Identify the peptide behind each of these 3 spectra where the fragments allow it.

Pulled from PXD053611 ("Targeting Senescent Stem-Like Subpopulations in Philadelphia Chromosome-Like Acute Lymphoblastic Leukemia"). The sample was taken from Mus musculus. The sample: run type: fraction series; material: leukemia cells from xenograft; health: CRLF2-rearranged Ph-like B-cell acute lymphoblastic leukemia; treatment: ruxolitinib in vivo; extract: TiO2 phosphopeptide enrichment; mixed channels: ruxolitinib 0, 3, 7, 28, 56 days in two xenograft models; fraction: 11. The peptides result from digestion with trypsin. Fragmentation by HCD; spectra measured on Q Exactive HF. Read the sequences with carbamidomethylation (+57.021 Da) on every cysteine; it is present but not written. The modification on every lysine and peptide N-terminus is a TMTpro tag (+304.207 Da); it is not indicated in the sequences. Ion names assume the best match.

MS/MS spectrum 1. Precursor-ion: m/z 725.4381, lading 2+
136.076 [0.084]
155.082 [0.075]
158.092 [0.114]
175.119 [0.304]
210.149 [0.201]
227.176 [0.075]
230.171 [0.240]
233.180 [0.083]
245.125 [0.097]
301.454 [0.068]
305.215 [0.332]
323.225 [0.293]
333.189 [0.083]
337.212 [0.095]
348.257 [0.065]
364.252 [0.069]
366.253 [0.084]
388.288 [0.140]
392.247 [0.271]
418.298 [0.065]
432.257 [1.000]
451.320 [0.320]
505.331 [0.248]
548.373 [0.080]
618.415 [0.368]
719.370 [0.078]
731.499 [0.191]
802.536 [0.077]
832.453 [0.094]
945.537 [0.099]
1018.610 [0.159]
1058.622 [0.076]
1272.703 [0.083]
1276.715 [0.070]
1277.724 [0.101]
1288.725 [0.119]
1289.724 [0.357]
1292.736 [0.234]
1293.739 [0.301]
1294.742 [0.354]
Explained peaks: y1 = 175.119, y3 = 333.189, y4 = 432.257, y7 = 719.370, y8 = 832.453, y9 = 945.537, y10 = 1058.622, b1 = 392.247, b2 = 505.331, b3 = 618.415, b4 = 731.499, b5 = 802.536, b7 = 1018.610, y1-17 = 158.092, y2-17 = 245.125, a1 = 364.252, internal-IL = 227.176, cleaved tag = 305.215
Rank 1: SILLATDVASR, 99%
Formula: C57[13C]7H113N15[15N]2O20

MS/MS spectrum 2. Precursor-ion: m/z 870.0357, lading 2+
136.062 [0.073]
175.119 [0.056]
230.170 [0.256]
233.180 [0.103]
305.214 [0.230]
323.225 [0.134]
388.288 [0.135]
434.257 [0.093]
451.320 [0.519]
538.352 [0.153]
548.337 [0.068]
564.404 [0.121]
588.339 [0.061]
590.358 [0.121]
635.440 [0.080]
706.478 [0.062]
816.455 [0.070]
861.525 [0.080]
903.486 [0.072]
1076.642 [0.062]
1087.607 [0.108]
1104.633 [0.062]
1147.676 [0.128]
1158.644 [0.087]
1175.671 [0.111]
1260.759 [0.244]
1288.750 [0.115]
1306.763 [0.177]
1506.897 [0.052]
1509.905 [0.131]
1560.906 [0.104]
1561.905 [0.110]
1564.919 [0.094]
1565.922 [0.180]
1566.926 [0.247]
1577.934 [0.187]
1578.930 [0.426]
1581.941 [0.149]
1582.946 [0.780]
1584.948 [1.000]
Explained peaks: y1 = 451.320, y2 = 564.404, y3 = 635.440, y4 = 706.478, b1 = 434.257, b2 = 590.358, b8 = 1104.633, b9 = 1175.671, b9(2+) = 588.339, b10 = 1288.750, b5-17 = 816.455, b6-17 = 903.486, b8-17 = 1087.607, b9-17 = 1158.644, a8 = 1076.642, a9 = 1147.676, a10 = 1260.759, parent-17(2+) = 861.525, cleaved tag = 305.214
Rank 1: ERSGVSLAALK, 99%
Formula: C64[13C]14H137N17[15N]4O22

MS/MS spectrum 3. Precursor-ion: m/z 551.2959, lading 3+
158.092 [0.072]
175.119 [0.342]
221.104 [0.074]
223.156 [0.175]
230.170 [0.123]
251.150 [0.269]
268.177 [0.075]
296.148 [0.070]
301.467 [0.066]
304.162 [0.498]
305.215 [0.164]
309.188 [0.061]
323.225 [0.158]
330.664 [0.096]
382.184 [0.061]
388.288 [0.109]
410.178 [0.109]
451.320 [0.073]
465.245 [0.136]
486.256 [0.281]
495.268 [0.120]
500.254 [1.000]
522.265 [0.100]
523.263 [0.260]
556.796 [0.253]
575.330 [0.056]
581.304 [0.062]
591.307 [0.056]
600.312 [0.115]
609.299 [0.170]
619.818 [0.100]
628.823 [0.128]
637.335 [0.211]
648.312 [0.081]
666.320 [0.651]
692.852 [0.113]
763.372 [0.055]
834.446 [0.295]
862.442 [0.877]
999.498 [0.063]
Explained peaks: none
Rank 1: not identified